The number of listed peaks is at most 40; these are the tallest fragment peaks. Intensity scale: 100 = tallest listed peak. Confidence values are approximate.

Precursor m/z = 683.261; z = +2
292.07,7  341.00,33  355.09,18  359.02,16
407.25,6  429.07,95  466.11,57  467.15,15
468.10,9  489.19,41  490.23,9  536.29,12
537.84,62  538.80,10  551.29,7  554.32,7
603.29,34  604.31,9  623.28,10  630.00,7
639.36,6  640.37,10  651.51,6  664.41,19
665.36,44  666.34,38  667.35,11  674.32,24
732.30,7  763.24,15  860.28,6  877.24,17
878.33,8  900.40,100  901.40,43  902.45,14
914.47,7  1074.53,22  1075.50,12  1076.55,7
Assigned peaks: 489.19 [y4] | 603.29 [y5 +N] | 732.30 [y6 +E] | 900.40 [y8 +PA] | 1074.53 [y9 +C[Propionamide]] | 537.84 [y9^2] | 292.07 [b2 +C[Carbamidomethyl]M] | 466.11 [b3 +C[Propionamide]] | 763.24 [b6 +PAE] | 877.24 [b7 +N] | 860.28 [b7-NH3] | 674.32 [precursor-H2O^2] | 467.15 [b3 13C] | 490.23 [y4 13C] | 604.31 [y5 13C] | 878.33 [b7 13C] | 901.40 [y8 13C] | 1075.50 [y9 13C]
Leading candidate: C[Carbamidomethyl]MC[Propionamide]PAENPGC[Carbamidomethyl]R, 0.90
Modifications: carbamidomethylation on C1, propionamide on C3 and carbamidomethylation on C10 | Molecular formula: C51H84N18O18S4 | Theoretical neutral mass: 1364.5094 Da | Intensity explained: 56% | Cleavages seen: 5 of 10 | Protein match: Fibulin-5 (FBLN5, Q9UBX5) | Species: Homo sapiens

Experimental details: Origin (species): Homo sapiens. The study compares the proteome of ruptured (ulcerated) regions of human carotid atherosclerotic plaques with stable plaque tissue from the same specimens, using the PROTOMAP approach. Sample details: material: carotid atherosclerotic plaque tissue; clinical group: carotid atherosclerosis; method: SDS-PAGE in-gel tryptic digest, label-free LC-MS/MS; fraction: gel band 9. Proteolysis was carried out with trypsin. Acquired with CID fragmentation. Fragment tolerance: 0.5 m/z.